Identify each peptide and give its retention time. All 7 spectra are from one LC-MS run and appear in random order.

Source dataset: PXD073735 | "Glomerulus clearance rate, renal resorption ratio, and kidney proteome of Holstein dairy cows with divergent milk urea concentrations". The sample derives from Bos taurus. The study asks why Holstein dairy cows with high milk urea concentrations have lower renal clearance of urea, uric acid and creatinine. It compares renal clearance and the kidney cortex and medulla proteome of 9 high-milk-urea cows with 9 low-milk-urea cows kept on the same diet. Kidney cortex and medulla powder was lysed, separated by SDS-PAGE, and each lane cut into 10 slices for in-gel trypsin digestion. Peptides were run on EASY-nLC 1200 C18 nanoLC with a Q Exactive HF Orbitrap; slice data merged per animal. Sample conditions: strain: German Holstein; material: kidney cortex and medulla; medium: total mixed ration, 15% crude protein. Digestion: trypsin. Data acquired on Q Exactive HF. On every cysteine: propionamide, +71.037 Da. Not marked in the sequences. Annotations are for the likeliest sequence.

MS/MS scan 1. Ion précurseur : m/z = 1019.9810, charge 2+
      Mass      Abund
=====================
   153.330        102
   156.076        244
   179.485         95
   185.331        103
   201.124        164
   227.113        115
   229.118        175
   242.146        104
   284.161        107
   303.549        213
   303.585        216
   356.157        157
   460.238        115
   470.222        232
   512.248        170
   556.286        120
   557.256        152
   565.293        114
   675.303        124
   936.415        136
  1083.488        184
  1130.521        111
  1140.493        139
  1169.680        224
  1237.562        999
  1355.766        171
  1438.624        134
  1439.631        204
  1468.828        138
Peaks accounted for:
y1 +H: 156.076
y2 +A: 227.113
y3 +E: 356.157
y5 +GV: 512.248
y6 +Y: 675.303
y8 +FN: 936.415
y9 +F: 1083.488
y10 +G: 1140.493
y11 +P: 1237.562
y13 +SN: 1438.624
b2 +DI: 229.118
b5-H2O: 470.222
a2: 201.124
y13 isotope: 1439.631
Shortlist:
* DITGTLSNPGFFNYGVEAH, 0.99
Recorded at 78.1 min

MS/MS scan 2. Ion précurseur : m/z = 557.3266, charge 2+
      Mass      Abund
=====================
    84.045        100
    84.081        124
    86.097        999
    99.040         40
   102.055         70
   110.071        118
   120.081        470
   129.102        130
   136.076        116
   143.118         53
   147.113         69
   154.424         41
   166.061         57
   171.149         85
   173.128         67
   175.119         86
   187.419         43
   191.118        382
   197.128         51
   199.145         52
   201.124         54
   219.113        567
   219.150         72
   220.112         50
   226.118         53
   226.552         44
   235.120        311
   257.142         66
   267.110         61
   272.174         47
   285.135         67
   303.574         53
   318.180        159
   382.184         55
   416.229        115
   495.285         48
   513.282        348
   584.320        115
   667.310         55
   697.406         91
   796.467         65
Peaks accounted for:
y3 +HFL: 416.229
y4 +P: 513.282
y5 +A: 584.320
y6 +L: 697.406
y7 +V: 796.467
b2 +AF: 219.113
b3 +V: 318.180
a2: 191.118
int. VV-CO: 171.149
int. VV: 199.145
int. PH: 235.120
int. HF-CO: 257.142
int. HF: 285.135
imm(L/I): 86.097
imm(H): 110.071
imm(F): 120.081
Shortlist:
* AFVVLAPHFL, 0.99
Recorded at 73.1 min

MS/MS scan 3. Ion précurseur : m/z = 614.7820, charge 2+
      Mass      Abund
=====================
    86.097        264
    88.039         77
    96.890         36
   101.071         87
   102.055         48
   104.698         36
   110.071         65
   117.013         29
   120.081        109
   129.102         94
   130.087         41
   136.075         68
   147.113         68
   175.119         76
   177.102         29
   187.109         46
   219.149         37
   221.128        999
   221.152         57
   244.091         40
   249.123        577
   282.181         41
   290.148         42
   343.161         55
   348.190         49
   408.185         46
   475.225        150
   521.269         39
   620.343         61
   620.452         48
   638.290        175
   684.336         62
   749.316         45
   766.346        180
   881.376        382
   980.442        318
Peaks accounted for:
y2 +RD: 290.148
y4 +GQ: 475.225
y5 +Y: 638.290
y6 +Q: 766.346
y7 +D: 881.376
y8 +V: 980.442
b2 +TF: 249.123
b3 +V: 348.190
y6-NH3: 749.316
a2: 221.128
int. DQ: 244.091
int. VDQ: 343.161
imm(D): 88.039
imm(Q): 101.071
imm(F): 120.081
imm(Y): 136.075
Shortlist:
* TFVDQYGQRD, 0.99
Recorded at 34.3 min

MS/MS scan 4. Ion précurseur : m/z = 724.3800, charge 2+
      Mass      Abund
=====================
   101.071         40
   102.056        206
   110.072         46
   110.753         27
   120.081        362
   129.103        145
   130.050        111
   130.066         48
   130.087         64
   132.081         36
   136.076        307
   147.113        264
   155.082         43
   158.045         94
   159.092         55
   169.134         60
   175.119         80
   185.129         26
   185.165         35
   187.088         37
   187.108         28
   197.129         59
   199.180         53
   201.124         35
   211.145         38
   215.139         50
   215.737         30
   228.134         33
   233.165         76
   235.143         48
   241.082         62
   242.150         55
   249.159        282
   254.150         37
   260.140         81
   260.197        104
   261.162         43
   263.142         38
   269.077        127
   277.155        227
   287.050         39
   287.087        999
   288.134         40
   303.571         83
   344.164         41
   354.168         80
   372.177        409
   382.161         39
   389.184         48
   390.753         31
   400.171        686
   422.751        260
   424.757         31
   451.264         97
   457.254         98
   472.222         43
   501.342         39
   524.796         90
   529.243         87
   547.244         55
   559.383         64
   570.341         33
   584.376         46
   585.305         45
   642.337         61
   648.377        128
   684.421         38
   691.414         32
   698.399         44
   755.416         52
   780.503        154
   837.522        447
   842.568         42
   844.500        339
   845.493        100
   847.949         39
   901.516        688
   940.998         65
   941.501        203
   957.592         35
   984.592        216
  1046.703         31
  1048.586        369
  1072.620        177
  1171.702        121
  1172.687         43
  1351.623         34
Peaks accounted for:
y1 +K: 147.113
y2 +L: 260.197
y4 +QI: 501.342
y5 +M(+15.99): 648.377
y7 +PV: 844.500
y7²⁺: 422.751
y8 +G: 901.516
y8²⁺: 451.264
y9 +F: 1048.586
y9²⁺: 524.796
b1 +(+27.99)-E: 158.045
b2 +E: 287.087
b3 +I: 400.171
b4 +F: 547.244
y1-H2O: 129.103
y1-NH3: 130.087
y5-CH4SO: 584.376
y7-CH4SO: 780.503
y7-CH4SO²⁺: 390.753
y8-CH4SO: 837.522
y9-CH4SO: 984.592
b2-H2O: 269.077
b3-H2O: 382.161
a1: 130.050
a3: 372.177
int. GP: 155.082
int. PV-CO: 169.134
int. PV: 197.129
int. IF-CO: 233.165
int. QI: 242.150
int. GPV: 254.150
int. IF: 261.162
int. PVM(+15.99): 344.164
int. M(+15.99)QI: 389.184
int. PVM(+15.99)Q: 472.222
int. PVM(+15.99)QI: 585.305
imm(Q): 101.071
imm(E): 102.056
imm(F): 120.081
Shortlist:
* (+27.99)-EEIFGPVM(+15.99)QILK, 0.90
Recorded at 81.5 min

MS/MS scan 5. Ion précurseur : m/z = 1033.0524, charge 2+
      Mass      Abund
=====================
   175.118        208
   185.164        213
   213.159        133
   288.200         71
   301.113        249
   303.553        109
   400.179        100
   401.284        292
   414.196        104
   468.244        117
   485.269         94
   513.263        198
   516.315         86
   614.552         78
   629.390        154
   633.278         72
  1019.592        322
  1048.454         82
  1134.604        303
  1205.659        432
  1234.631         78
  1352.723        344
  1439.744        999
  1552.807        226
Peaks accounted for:
y1 +R: 175.118
y2 +L: 288.200
y3 +L: 401.284
y4 +D: 516.315
y5 +L: 629.390
y8 +YNL: 1019.592
y9 +D: 1134.604
y10 +A: 1205.659
y11 +F: 1352.723
y12 +S: 1439.744
y13 +I: 1552.807
b2 +IV: 213.159
b5 +GDQ: 513.263
a2: 185.164
a5: 485.269
int. GDQ: 301.113
int. VGDQ: 400.179
int. GDQI: 414.196
Shortlist:
* IVGDQISFADYNLLDLLR, 0.99
Recorded at 83.7 min

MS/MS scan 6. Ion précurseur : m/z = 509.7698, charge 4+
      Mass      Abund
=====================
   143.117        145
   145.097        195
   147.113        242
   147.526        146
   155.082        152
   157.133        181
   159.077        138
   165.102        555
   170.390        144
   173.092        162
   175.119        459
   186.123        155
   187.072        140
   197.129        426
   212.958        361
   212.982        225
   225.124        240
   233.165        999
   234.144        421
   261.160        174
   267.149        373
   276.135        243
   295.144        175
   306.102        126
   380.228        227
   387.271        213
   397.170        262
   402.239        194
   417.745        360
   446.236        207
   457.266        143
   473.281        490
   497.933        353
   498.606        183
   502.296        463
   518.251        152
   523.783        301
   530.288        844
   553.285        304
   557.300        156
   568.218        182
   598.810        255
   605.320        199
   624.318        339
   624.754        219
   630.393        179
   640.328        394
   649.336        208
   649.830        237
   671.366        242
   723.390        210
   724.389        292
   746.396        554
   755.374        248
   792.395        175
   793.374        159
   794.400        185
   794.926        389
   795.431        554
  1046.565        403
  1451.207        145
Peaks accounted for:
y1 +R: 175.119
y3 +VL: 387.271
y4 +D: 502.296
y5 +K: 630.393
y7²⁺ +GF: 417.745
y9 +PN(+0.98): 1046.565
y9²⁺: 523.783
y10²⁺ +Y: 605.320
y13²⁺ +PGK: 746.396
y13³⁺: 497.933
y14²⁺ +P: 794.926
y14³⁺: 530.288
b2 +FQ: 276.135
y6-H2O²⁺: 380.228
b6-H2O: 624.318
int. PGKY: 446.236
y14²⁺ isotope: 795.431
Shortlist:
* FQTAPPGKYPN(+0.98)GFKDVLR, 0.95
Recorded at 48.0 min

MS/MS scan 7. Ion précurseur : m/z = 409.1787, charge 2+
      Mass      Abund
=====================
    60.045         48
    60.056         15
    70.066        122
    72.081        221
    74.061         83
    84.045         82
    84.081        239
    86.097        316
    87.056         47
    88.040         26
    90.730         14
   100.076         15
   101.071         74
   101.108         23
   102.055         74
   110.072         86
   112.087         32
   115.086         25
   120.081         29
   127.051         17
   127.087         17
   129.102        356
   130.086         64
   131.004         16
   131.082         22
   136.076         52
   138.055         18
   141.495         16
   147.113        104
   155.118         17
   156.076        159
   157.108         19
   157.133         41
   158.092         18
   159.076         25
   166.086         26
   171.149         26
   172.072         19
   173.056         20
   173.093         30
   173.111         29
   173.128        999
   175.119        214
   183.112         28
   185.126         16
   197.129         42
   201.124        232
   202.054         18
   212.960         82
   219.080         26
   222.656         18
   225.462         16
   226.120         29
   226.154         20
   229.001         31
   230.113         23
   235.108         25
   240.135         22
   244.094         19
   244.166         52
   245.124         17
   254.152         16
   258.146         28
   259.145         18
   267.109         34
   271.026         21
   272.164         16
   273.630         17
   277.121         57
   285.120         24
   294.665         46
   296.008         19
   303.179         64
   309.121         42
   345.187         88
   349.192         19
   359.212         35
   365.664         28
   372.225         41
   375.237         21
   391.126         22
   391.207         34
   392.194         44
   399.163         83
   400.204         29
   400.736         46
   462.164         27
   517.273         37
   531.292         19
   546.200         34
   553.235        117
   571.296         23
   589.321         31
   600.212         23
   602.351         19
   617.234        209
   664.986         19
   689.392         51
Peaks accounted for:
y1 +H: 156.076
y2 +E: 285.120
y3 +N: 399.163
y4 +M(+15.99): 546.200
y5 +A: 617.234
y5²⁺: 309.121
y6²⁺ +L: 365.664
b2 +SL: 201.124
b3 +A: 272.164
y2-H2O: 267.109
y5-CH4SO: 553.235
y5-NH3: 600.212
y5-CH4SO²⁺: 277.121
b2-H2O: 183.112
b3-H2O: 254.152
a1: 60.045
a2: 173.128
a3: 244.166
int. M(+15.99)NE: 391.126
int. AM(+15.99)NE: 462.164
imm(E-H2O): 84.045
imm(L/I): 86.097
imm(N): 87.056
imm(E): 102.055
imm(H): 110.072
Shortlist:
* SLAM(+15.99)NEH, 0.99
Recorded at 8.8 min